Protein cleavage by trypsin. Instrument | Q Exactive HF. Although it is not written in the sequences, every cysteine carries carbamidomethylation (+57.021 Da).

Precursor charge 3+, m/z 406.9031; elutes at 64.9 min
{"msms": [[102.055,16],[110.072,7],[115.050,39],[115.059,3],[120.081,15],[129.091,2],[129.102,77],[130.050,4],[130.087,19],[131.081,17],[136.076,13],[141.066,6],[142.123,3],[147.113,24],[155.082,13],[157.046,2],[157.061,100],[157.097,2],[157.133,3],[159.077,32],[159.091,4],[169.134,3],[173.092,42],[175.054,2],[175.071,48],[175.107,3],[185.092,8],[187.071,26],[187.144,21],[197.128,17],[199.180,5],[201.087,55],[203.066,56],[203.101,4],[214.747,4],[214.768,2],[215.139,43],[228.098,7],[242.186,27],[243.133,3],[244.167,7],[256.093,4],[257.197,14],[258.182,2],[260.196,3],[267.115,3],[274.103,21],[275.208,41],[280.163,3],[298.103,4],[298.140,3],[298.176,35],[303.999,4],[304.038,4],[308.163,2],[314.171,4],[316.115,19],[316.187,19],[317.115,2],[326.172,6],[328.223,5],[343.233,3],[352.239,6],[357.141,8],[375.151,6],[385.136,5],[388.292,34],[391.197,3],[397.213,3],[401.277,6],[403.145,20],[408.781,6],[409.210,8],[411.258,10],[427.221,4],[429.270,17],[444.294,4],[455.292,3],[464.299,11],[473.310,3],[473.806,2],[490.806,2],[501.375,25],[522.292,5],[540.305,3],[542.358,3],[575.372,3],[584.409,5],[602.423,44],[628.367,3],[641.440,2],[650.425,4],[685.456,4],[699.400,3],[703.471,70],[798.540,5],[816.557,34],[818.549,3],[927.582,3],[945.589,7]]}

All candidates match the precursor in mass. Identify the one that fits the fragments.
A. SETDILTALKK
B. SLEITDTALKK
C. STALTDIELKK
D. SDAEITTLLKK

D.

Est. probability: 0.99
Peak assignments: 102.055 = immonium E | 129.102 = y1-H2O | 130.087 = y1-NH3 | 147.113 = y1 | 175.071 = a2 | 203.066 = b2 | 256.093 = b3-H2O | 257.197 = y2-H2O | 258.182 = y2-NH3 | 274.103 = b3 | 275.208 = y2 | 298.103 = internal-DAE-H2O | 298.176 = internal-ITT-H2O | 314.171 = internal-AEI | 316.115 = internal-DAE | 316.187 = internal-ITT | 328.223 = internal-TLL | 343.233 = y6-H2O²⁺ | 352.239 = y6²⁺ | 375.151 = a4 | 385.136 = b4-H2O | 388.292 = y3 | 403.145 = b4 | 408.781 = y7²⁺ | 429.270 = internal-ITTL | 464.299 = y8-H2O²⁺ | 501.375 = y4 | 584.409 = y5-H2O | 602.423 = y5 | 685.456 = y6-H2O | 703.471 = y6 | 798.540 = y7-H2O | 816.557 = y7 | 927.582 = y8-H2O | 945.589 = y8